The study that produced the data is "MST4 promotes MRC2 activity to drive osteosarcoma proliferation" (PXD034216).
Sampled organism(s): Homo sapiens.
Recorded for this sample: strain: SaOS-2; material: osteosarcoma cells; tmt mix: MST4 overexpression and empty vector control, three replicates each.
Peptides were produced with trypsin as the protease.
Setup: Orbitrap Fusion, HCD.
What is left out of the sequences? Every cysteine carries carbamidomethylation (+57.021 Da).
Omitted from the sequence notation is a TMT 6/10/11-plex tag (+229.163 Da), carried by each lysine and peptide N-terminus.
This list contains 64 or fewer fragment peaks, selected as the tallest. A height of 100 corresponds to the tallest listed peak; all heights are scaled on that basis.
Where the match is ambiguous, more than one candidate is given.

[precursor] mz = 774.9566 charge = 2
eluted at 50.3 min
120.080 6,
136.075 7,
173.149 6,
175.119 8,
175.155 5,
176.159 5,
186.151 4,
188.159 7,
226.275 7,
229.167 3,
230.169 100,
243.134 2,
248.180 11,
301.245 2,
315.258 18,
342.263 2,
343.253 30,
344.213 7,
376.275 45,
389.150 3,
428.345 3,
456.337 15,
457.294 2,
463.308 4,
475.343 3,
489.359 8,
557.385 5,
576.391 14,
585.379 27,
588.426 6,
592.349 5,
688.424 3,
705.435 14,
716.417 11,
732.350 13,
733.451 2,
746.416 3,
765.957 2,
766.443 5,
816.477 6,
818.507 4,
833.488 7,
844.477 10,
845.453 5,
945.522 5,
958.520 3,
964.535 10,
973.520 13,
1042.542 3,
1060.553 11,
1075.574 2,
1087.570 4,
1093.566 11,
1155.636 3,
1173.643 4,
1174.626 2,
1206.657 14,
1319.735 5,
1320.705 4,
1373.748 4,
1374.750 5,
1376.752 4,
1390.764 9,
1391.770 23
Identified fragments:
376.28  y1+ +K
489.36  y2+ +I
576.39  y3+ +S
705.44  y4+ +E
833.49  y5+ +Q
964.54  y6+ +M
1093.57  y7+ +E
1206.66  y8+ +L
343.25  b1+ +L
456.34  b2+ +L
585.38  b3+ +E
716.42  b4+ +M
844.48  b5+ +Q
973.52  b6+ +E
1060.55  b7+ +S
1173.64  b8+ +I
344.21  y4-H2O++
1042.54  b7-H2O+
315.26  a1+
428.35  a2+
557.39  a3+
688.42  a4+
816.48  a5+
945.52  a6+
765.96  precursor-H2O++
766.44  precursor-NH3++
243.13  int. LE
389.15  int. EMQ
230.17  whole tag
Sequence: LLEMQESIK
Probability: 99%
Modified residues: only the fixed ones
Intensity explained: 68%
Bond coverage: 8 of 8
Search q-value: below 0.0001
Protein match: Centrosomal protein of 128 kDa (CEP128, Q6ZU80)
Residues the ladder does not order: none